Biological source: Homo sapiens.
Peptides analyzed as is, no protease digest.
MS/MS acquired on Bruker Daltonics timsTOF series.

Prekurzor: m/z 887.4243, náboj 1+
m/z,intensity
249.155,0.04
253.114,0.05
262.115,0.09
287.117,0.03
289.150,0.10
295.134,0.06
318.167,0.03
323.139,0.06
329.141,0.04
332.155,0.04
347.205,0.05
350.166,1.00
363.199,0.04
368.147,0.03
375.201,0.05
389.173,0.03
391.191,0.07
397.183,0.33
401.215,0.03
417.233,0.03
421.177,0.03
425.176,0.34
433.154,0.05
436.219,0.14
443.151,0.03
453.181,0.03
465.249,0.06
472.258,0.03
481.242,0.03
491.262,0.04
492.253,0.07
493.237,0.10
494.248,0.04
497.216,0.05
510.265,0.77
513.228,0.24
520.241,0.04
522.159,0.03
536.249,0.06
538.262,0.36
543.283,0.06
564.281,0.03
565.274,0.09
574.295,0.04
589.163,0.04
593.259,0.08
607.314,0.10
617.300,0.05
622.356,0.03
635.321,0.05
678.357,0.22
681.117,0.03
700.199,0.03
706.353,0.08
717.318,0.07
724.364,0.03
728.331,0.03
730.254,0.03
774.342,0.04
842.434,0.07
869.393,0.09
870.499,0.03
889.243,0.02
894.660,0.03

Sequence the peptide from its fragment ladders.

Precursor record: m/z 887.4243 | charge 1+ | neutral mass 886.417 Da.

y ladder from the C-terminus, baseline water + proton = 19.018:
y2 253.114: +234.096 = possibly A + Y, or F + S, or H + P (order not shown)
y3 350.166: +97.052 = P
y4 513.228: +163.062 = Y
y6 717.318: +204.090 = possibly F + G (order not shown)
y7 774.342: +57.024 = G
Step from the final y ion to the whole peptide (MH+): 113.08 = L/I

For the b series, read from the N-terminus and start from a proton (1.007):
b 375.201: +374.194 = an open gap
b 538.262: +163.061 = Y
b 635.321: +97.059 = P
b 706.353: +71.032 = A
Gap from the last b ion to MH+ - H2O: 163.06 = Y

These steps get as far as LG[gap 204.090]YPAY, leaving the gaps open. L stands for leucine or isoleucine, which have the same mass.

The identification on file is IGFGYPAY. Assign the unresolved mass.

FG weighs 204.090, for the gap of 204.090.
Whole peptide: calculated 886.423 Da, measured 886.417.

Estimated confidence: 99%
Fragment assignments: y2 (253.114), y3 (350.166), y4 (513.228), y6 (717.318), y7 (774.342), b4 (375.201), b5 (538.262), b6 (635.321), b7 (706.353), y3-H2O (332.155), b5-H2O (520.241), b6-H2O (617.300), a4 (347.205), a5 (510.265), a6 (607.314), a7 (678.357), int(GFG) (262.115), int(GYPA) (389.173), int(GFGY) (425.176)